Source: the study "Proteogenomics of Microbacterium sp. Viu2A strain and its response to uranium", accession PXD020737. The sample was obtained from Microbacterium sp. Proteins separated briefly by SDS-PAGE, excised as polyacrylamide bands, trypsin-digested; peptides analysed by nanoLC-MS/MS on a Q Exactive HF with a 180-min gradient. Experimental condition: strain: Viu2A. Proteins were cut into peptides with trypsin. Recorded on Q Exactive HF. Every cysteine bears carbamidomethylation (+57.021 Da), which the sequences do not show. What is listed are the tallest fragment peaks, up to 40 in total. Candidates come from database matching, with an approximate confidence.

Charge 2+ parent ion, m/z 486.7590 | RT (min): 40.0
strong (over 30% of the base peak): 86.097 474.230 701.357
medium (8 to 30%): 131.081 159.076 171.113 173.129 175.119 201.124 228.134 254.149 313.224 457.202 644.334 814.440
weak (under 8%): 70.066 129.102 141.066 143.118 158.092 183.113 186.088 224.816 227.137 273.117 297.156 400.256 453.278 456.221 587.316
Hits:
#1 SALEVNPSR (0.60)
Precursor neutral mass: 971.503 Da
Peak assignments: 86.097 L/I immonium, 701.357 y6+, 175.119 y1+, 159.076 b2+, 814.440 y7+, 254.149 b3-H2O+, 131.081 a2+, 70.066 P immonium, 158.092 y1-NH3+, 456.221 y4-NH3+, 141.066 b2-H2O+